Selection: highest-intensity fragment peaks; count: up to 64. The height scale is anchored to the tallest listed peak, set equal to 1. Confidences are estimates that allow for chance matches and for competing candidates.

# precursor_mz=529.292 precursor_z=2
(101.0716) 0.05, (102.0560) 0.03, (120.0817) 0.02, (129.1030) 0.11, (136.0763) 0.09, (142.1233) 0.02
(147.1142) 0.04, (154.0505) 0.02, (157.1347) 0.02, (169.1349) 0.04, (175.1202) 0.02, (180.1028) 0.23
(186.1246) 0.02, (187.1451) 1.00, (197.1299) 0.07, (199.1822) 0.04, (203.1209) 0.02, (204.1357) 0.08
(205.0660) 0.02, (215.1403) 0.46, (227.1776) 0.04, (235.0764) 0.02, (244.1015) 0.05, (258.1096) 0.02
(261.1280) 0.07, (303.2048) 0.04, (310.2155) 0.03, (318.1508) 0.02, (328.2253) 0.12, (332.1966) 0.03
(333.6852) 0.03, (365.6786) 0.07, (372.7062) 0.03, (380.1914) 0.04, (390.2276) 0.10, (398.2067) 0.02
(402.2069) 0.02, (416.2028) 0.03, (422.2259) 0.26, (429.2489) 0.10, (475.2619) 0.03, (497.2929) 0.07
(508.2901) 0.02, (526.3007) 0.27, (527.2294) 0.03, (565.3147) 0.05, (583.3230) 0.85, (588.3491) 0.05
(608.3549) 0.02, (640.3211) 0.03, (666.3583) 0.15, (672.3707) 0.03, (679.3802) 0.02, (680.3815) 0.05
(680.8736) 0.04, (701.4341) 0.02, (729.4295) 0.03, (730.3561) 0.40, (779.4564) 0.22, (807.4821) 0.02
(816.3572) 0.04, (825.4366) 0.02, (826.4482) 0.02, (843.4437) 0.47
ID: TILM(+15.99)GPPGAGK
Est. probability: 0.99
Modifications: oxidation on M4
Elemental formula: C46H80N12O14S
Monoisotopic mass: 1056.5638 Da
Share of listed intensity explained: 75%
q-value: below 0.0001
Source protein: Adenylate kinase (adk, A0A8S0WEI5)
Location: 3-13
Organism: Acididesulfobacillus acetoxydans
Observed mass: 1056.569 Da
Peak annotations: 129.1030 (y1-H2O+) | 147.1142 (y1+) | 186.1246 (y2-H2O+) | 187.1451 (a2+) | 197.1299 (b2-H2O+) | 199.1822 (int. IL-CO) | 204.1357 (y2+) | 205.0660 (int. M(+15.99)G) | 215.1403 (b2+) | 227.1776 (int. IL) | 261.1280 (int. LM(+15.99)) | 310.2155 (b3-H2O+) | 318.1508 (int. LM(+15.99)G) | 328.2253 (b3+) | 332.1966 (y4+) | 390.2276 (y9-CH4SO++) | 422.2259 (y9++) | 429.2489 (y5+) | 475.2619 (b4+) | 497.2929 (precursor-CH4SO++) | 526.3007 (y6+) | 583.3230 (y7+) | 666.3583 (y8-CH4SO+) | 730.3561 (y8+) | 843.4437 (y9+)

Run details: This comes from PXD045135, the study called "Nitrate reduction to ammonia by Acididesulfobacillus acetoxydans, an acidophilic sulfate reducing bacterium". Sample: Acididesulfobacillus acetoxydans. The protease here was trypsin. The instrument was Orbitrap Exploris 480, and the fragmentation method was HCD.